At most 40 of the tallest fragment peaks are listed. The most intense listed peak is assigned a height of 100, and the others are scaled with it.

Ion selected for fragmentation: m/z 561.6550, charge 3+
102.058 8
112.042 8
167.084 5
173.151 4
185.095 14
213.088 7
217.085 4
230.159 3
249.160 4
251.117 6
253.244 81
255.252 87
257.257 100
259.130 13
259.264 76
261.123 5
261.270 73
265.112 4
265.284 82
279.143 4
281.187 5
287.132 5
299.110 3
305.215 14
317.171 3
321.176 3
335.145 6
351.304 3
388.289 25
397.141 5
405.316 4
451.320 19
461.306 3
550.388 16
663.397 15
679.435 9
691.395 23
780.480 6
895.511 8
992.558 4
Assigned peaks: 691.40 [b3] | 451.32 [y1] | 550.39 [y2] | 663.40 [a3] | 305.22 [tag ion] | 679.44 [y3] | 895.51 [y5] | 780.48 [y4] | 992.56 [y6]
Plausible peptides: {"[Acetyl]-SEK[TMTpro]PDTEVK[TMTpro]": "probable"}
Chemical formula: C61[13C]14H125N13[15N]4O25
Calculated monoisotopic mass: 1681.9384 Da
Error: +2.9 ppm
Explained intensity: 15%
Backbone bonds with an ion: 6 of 8
Taxon: Cricetulus griseus
Residues whose order the peaks leave open: S1-K3

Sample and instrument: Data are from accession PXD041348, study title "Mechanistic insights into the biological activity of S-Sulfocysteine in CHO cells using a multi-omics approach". The specimen is from Cricetulus griseus. Conditions of this sample: run type: fraction series; strain: CHO-K1 GS; material: cells; extract: tryptic peptides, high pH reversed-phase fraction; fraction: fraction 1. Proteins were subjected to digestion with trypsin. Mass spectrometer: timsTOF Pro.